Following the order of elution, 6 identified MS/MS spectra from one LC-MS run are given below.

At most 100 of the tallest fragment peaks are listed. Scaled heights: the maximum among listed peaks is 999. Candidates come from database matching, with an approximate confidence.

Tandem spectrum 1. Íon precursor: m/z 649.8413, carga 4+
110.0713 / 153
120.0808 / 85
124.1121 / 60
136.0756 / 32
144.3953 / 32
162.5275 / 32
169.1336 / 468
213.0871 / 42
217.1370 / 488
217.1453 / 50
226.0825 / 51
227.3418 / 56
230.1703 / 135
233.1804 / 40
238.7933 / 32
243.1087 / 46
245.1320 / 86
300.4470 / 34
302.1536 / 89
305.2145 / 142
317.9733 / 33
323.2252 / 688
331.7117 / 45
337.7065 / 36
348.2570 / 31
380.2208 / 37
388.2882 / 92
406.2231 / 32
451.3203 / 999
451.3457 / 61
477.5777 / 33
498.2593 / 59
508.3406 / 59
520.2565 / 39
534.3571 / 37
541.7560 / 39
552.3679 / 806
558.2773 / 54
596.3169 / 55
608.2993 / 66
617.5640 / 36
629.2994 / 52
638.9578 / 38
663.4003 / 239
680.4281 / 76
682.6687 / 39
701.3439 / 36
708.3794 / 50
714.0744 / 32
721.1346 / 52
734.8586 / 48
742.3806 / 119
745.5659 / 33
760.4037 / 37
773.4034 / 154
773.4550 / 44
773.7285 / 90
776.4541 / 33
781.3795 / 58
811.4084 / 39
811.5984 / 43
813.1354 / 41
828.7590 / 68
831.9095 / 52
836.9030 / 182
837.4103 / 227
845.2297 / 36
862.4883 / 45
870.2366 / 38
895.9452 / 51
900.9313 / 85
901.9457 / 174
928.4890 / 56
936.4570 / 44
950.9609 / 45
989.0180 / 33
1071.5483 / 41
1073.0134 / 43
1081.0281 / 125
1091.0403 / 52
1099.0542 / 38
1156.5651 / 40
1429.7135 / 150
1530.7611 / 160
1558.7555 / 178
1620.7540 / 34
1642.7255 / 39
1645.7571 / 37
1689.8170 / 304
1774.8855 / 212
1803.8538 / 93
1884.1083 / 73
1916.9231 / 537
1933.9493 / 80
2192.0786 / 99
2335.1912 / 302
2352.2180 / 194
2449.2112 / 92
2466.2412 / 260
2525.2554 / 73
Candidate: [TMTpro]-IMGFHRPGSGAEEENQTK[TMTpro] (prob. 90%)
Peak labels: H immonium = 110.0713, F immonium = 120.0808, whole tag = 305.2145, y3-H2O++ = 331.7117, y1+ = 451.3203, internal GFHR = 498.2593, y2-H2O+ = 534.3571, y2+ = 552.3679, y3-NH3+ = 663.4003, y3+ = 680.4281, b11++ = 708.3794, y4-H2O+ = 776.4541, b14++ = 901.9457, y17-H2O++ = 1081.0281, b15+ = 1916.9231

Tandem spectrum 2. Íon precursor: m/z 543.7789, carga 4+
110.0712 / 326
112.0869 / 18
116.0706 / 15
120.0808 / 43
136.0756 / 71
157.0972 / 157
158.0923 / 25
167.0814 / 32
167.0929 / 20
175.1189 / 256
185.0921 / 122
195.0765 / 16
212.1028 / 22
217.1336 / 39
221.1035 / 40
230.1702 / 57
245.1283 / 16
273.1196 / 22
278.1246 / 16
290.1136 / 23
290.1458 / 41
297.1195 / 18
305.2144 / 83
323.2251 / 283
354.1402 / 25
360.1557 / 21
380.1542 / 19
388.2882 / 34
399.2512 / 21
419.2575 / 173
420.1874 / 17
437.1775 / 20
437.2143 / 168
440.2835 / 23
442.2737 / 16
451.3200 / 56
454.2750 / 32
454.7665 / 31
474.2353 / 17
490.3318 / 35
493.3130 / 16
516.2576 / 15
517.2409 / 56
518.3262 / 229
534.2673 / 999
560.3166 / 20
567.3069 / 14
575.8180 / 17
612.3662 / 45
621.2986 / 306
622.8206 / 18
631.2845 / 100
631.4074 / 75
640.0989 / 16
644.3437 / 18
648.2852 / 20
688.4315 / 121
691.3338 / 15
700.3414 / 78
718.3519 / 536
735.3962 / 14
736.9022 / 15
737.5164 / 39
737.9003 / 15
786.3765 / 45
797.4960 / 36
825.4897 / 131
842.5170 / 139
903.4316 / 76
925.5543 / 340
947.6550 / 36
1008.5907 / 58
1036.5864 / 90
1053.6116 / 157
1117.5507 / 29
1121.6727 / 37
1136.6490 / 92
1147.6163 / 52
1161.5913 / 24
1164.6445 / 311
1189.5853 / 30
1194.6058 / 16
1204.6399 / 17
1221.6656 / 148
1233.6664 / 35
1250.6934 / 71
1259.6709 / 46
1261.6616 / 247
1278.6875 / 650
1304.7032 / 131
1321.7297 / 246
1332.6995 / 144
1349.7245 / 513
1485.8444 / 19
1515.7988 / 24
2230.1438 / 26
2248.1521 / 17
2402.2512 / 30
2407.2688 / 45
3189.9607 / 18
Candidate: [TMTpro]-NVLGHMQQGGNPTPFDR (prob. 99%)
Peak labels: H immonium = 110.0712, R-NH3 immonium = 112.0869, F immonium = 120.0808, y1-NH3+ = 158.0923, y1+ = 175.1189, y2-NH3+ = 273.1196, y2+ = 290.1458, whole tag = 305.2144, internal PFD = 360.1557, b1+ = 419.2575, y3-NH3+ = 420.1874, y3+ = 437.2143, a2+ = 490.3318, y4-H2O+ = 516.2576, y4-NH3+ = 517.2409, b2+ = 518.3262, y4+ = 534.2673, b3+ = 631.4074, b4+ = 688.4315, a5+ = 797.4960, b5+ = 825.4897, y8+ = 903.4316

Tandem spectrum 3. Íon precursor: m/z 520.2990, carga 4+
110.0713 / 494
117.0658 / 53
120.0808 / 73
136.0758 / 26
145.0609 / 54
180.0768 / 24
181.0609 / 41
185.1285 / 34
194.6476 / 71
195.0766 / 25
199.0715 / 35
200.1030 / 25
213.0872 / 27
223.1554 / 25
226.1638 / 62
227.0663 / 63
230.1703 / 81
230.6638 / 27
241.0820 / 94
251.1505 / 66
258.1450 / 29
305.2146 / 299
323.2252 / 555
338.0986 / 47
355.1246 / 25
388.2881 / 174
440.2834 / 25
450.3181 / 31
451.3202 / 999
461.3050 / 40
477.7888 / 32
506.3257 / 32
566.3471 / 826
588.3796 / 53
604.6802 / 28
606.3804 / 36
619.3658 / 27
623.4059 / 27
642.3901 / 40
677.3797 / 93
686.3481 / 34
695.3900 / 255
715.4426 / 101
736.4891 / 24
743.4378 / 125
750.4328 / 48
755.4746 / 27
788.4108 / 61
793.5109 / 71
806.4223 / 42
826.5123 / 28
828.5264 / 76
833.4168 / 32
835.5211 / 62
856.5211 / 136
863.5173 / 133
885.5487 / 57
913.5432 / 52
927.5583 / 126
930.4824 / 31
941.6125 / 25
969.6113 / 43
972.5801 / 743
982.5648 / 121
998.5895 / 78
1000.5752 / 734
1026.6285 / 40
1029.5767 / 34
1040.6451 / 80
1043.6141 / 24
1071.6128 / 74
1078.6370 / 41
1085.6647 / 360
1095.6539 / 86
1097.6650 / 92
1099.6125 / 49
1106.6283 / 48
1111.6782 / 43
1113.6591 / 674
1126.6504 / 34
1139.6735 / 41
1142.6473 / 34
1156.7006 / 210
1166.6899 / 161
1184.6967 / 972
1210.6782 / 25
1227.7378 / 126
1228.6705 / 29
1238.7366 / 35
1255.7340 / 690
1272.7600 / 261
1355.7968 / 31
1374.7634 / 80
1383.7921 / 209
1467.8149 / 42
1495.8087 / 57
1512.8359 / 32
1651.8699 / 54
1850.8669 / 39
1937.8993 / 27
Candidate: [TMTpro]-SGLTSLHLAAQEDK[TMTpro] (prob. 99%)
Peak labels: H immonium = 110.0713, internal LA = 185.1285, internal AQ = 200.1030, internal LH-CO = 223.1554, y1++ = 226.1638, internal LH = 251.1505, whole tag = 305.2146, y1+ = 451.3202, y2+ = 566.3471, b10-H2O++ = 619.3658, y3-H2O+ = 677.3797, y3+ = 695.3900, b5+ = 750.4328, y4-NH3+ = 806.4223, a6+ = 835.5211, b6+ = 863.5173, a7+ = 972.5801, b7-H2O+ = 982.5648, b7+ = 1000.5752, a8+ = 1085.6647, b8-H2O+ = 1095.6539, b8+ = 1113.6591, a9+ = 1156.7006, b9-H2O+ = 1166.6899, b9+ = 1184.6967, a10+ = 1227.7378, b10+ = 1255.7340, a11+ = 1355.7968, b11+ = 1383.7921, b12-NH3+ = 1495.8087, b12+ = 1512.8359

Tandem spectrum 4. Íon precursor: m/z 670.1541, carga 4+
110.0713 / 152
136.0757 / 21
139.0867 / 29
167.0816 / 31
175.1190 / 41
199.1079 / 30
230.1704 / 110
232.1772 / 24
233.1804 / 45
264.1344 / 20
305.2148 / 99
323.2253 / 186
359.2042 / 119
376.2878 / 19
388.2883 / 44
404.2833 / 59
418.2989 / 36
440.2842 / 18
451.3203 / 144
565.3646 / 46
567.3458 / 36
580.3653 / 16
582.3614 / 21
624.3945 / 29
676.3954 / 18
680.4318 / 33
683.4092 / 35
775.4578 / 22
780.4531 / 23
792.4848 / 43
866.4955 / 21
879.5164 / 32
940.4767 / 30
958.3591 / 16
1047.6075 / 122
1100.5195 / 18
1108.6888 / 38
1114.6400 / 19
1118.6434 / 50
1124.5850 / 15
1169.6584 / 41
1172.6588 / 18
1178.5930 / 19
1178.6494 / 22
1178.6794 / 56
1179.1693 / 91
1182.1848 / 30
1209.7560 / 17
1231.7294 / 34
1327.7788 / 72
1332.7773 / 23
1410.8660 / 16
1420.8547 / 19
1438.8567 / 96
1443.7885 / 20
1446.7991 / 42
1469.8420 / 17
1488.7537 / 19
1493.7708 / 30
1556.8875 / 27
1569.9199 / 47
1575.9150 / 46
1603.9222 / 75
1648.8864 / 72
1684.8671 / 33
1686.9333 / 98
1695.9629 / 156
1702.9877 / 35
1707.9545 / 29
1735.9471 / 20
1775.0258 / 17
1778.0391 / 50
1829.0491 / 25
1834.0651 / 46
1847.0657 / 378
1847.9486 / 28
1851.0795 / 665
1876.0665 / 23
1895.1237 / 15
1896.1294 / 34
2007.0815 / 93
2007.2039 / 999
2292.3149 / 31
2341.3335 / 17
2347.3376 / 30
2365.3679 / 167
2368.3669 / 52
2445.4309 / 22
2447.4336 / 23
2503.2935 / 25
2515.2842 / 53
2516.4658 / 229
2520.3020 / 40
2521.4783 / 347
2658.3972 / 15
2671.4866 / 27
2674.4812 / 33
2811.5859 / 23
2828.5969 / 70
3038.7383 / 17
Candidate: [TMTpro]-IK[TMTpro]EEPK[TMTpro]EEVTMK[TMTpro] (prob. 90%)
Peak labels: whole tag = 305.2148, b1+ = 418.2989, y1+ = 451.3203, y2+ = 582.3614, y3+ = 683.4092, b4+ = 1108.6888, y8+ = 1569.9199, b8+ = 1896.1294

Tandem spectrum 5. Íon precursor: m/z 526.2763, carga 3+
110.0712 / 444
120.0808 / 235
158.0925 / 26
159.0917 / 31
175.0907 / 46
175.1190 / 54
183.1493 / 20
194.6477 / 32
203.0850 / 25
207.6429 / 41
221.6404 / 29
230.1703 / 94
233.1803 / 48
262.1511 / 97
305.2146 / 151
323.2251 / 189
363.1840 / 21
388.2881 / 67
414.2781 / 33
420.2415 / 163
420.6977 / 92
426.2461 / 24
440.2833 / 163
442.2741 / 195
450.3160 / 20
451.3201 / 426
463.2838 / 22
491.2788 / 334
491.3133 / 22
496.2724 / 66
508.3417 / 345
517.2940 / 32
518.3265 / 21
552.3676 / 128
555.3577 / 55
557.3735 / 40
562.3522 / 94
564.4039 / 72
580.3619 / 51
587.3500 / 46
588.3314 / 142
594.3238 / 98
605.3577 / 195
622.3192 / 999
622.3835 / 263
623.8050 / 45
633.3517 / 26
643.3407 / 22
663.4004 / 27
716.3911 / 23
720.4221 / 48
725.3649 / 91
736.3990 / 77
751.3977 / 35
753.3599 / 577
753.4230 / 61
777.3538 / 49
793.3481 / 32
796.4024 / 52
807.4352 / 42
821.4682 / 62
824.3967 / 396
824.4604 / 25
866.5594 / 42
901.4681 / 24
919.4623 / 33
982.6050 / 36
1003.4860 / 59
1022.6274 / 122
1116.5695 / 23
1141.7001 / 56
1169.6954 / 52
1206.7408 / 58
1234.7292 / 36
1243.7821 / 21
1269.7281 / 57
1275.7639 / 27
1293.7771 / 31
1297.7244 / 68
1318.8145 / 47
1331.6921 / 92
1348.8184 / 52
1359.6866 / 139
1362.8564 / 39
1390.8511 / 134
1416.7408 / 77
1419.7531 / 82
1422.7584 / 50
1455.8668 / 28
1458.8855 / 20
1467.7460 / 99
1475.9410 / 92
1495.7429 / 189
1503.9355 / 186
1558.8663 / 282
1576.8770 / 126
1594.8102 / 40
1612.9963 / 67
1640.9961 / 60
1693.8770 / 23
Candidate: [TMTpro]-DAMMAMNGK[TMTpro] (prob. 99%)
Peak labels: whole tag = 305.2146, b1+ = 420.2415, y1+ = 451.3201, a2+ = 463.2838, b2+ = 491.2788, y2-NH3+ = 491.3133, y2+ = 508.3417, a3+ = 594.3238, y3-NH3+ = 605.3577, b3+ = 622.3192, y3+ = 622.3835, a4+ = 725.3649, y4-NH3+ = 736.3990, b4+ = 753.3599, y4+ = 753.4230, a5+ = 796.4024, y5-NH3+ = 807.4352, b5+ = 824.3967, y5+ = 824.4604

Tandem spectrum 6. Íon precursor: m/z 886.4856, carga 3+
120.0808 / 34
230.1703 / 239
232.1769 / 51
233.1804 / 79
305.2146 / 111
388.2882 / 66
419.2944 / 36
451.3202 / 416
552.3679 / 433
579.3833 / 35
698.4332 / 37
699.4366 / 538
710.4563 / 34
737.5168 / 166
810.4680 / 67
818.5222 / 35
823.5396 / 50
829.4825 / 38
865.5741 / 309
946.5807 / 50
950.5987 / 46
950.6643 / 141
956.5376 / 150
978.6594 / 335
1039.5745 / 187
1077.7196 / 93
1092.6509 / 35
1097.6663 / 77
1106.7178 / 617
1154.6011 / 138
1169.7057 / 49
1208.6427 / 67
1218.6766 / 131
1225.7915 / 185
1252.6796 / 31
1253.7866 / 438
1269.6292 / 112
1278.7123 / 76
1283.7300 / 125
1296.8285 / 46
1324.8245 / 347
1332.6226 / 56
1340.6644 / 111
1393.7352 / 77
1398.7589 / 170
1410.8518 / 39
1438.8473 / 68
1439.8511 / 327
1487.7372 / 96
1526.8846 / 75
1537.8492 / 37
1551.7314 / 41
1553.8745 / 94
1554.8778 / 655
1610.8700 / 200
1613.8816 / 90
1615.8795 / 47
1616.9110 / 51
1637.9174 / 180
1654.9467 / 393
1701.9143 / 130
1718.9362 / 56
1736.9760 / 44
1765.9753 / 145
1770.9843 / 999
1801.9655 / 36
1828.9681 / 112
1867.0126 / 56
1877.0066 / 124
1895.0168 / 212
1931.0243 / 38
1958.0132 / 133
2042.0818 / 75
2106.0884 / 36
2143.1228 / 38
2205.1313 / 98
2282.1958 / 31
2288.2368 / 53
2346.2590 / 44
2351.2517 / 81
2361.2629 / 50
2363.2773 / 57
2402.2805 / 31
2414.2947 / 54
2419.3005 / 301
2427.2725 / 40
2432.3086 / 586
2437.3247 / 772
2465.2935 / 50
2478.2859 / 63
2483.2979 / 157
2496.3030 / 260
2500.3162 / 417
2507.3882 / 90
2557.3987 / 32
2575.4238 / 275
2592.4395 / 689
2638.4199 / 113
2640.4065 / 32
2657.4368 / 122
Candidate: [TMTpro]-K[TMTpro]QIQFADDM[Oxidation]QEFTK[TMTpro] (prob. 99%)
Peak labels: F immonium = 120.0808, whole tag = 305.2146, y1+ = 451.3202, y2+ = 552.3679, y3+ = 699.4366, b1+ = 737.5168, y4-H2O+ = 810.4680, b2+ = 865.5741, a3+ = 950.6643, y5+ = 956.5376, b3+ = 978.6594, y6-CH4SO+ = 1039.5745, b4+ = 1106.7178, y7-CH4SO+ = 1154.6011, a5+ = 1225.7915, b5+ = 1253.7866, y8-CH4SO+ = 1269.6292, a6+ = 1296.8285, b6+ = 1324.8245, y9-CH4SO+ = 1340.6644, b7+ = 1439.8511, y10-CH4SO+ = 1487.7372, a8+ = 1526.8846, b8-NH3+ = 1537.8492, y10+ = 1551.7314, b8+ = 1554.8778, b9-CH4SO+ = 1637.9174, b9+ = 1701.9143, b10-CH4SO+ = 1765.9753, b11-CH4SO+ = 1895.0168, b12-CH4SO+ = 2042.0818, b12+ = 2106.0884, b13-CH4SO+ = 2143.1228, p+ = 2657.4368

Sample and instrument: The sample was prepared from Rattus norvegicus. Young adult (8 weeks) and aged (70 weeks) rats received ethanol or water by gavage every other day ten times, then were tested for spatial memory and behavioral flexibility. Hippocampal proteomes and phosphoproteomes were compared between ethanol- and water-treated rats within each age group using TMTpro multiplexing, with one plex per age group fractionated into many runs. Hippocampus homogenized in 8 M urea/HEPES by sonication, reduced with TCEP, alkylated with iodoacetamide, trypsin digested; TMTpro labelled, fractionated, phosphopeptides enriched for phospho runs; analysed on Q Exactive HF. Experimental condition: material: hippocampus; time: young adult (8 weeks old at start); tmt mix: ethanol gavage and water gavage rats; fraction: 6. enzyme=trypsin. Data were collected on Q Exactive HF.